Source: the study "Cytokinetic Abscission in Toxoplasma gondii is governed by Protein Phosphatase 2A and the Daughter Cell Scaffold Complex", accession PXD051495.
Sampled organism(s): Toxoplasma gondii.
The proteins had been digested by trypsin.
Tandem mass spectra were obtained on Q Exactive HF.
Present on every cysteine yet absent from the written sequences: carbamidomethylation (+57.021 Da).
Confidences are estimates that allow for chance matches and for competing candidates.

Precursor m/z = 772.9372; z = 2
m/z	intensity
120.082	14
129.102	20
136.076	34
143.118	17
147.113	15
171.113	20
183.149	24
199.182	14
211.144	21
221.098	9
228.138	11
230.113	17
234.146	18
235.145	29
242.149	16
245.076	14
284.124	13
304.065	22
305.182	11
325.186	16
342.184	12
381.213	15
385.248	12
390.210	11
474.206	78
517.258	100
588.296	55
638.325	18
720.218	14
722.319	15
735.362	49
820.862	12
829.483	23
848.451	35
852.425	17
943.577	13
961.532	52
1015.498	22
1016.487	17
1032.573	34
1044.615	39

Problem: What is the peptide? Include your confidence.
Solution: GLLTQALLFAPDASK 99%

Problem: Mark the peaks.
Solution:
ion	m/z
imm(F)	120.08
y1-H2O	129.10
a2	143.12
y1	147.11
b2	171.11
TQ internal	230.11
y2	234.15
APD internal	284.12
y3	305.18
b4	385.25
y5	517.26
y6	588.30
y7	735.36
y8	848.45
y9	961.53
y10	1032.57

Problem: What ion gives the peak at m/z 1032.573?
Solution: The signal at m/z 1032.573 corresponds to y10, namely the last 10 residues (ALLFAPDASK), charge 1+.

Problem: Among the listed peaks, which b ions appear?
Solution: b2 and b4.

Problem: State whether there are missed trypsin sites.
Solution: The peptide contains none.